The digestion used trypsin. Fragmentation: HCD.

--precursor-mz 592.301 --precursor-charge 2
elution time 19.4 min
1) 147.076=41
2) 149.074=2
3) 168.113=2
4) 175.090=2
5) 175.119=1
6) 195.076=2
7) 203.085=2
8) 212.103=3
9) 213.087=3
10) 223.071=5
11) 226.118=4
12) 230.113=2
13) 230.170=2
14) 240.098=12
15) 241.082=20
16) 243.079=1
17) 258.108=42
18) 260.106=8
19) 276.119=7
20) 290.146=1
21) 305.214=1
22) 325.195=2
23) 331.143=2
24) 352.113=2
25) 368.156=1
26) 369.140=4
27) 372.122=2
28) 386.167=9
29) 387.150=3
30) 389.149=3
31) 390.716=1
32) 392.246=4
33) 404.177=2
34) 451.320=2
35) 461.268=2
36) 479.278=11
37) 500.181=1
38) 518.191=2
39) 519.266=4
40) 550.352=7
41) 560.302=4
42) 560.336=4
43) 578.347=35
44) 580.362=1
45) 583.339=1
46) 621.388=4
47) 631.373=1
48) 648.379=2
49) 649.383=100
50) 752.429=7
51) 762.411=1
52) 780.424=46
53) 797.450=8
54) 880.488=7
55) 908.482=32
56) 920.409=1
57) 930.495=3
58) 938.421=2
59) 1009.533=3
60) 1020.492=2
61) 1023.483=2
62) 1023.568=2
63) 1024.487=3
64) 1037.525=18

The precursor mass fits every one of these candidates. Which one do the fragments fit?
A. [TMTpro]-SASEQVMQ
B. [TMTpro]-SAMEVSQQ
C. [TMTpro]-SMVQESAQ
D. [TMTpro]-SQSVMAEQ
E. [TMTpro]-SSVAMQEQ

Candidate E. Number of matched b and y ions: 3 for A, 3 for B, 3 for C, 5 for D and 10 for E.

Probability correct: 0.99
Fragment annotation: 147.076 (y1+), 175.090 (int AM-CO), 203.085 (int AM), 258.108 (y2-H2O+), 260.106 (int MQ), 276.119 (y2+), 305.214 (cleaved tag), 331.143 (int AMQ), 386.167 (y3-H2O+), 387.150 (y3-NH3+), 389.149 (int MQE), 392.246 (b1+), 404.177 (y3+), 461.268 (b2-H2O+), 479.278 (b2+), 518.191 (y4-NH3+), 550.352 (a3+), 560.336 (b3-H2O+), 578.347 (b3+), 621.388 (a4+), 631.373 (b4-H2O+), 649.383 (b4+), 752.429 (a5+), 762.411 (b5-H2O+), 780.424 (b5+), 880.488 (a6+), 908.482 (b6+), 1009.533 (a7+), 1020.492 (b7-NH3+), 1037.525 (b7+)